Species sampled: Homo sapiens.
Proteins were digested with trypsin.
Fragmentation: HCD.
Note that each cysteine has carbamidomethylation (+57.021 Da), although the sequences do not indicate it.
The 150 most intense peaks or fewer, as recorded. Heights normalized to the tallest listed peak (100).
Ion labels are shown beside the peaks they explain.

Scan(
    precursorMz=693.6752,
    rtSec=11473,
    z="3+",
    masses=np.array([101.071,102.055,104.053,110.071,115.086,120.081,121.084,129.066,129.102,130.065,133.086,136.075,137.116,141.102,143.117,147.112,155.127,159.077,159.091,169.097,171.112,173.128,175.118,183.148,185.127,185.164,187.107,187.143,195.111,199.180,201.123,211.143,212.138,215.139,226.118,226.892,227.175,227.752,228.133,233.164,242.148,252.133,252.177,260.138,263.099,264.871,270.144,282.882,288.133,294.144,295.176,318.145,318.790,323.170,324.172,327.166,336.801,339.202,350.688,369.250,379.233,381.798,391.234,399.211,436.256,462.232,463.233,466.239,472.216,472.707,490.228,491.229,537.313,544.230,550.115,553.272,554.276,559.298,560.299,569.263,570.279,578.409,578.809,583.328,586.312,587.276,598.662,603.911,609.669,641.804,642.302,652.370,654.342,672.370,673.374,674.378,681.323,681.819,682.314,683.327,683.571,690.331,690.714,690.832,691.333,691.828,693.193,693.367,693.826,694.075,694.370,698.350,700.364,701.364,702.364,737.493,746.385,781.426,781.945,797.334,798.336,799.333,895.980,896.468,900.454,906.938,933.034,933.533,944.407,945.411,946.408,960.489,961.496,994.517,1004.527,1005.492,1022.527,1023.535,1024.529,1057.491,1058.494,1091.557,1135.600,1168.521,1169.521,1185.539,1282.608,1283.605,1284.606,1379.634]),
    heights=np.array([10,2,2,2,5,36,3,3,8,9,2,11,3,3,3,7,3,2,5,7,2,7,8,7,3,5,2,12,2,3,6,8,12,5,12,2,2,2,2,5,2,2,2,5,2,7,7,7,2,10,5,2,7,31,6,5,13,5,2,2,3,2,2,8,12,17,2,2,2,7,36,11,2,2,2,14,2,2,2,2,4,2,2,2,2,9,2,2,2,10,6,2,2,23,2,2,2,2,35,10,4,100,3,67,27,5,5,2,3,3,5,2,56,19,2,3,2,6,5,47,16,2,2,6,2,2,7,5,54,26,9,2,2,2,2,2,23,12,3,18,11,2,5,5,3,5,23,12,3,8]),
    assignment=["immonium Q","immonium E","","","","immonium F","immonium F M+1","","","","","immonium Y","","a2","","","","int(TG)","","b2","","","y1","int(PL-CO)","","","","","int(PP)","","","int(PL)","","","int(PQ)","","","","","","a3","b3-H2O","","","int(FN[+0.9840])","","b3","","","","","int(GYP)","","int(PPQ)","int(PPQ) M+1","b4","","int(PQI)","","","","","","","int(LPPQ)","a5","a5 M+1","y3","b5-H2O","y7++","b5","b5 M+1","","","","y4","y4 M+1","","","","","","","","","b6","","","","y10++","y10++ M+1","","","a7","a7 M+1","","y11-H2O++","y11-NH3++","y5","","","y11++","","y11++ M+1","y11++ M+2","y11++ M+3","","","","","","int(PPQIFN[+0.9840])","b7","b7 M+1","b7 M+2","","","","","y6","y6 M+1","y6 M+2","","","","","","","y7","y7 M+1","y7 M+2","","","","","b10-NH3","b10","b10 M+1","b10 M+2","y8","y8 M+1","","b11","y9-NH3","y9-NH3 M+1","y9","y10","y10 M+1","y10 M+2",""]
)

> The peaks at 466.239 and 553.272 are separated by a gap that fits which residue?
A difference of 87.033 is observed; it matches serine (S), residue mass 87.032.

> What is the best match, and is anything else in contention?
PATGYPLPPQIFN[+0.9840]ESQYR - very strong

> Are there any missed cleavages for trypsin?
None.

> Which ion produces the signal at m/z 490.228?
m/z 490.228: b5, the first 5 residues (PATGY), charge 1+.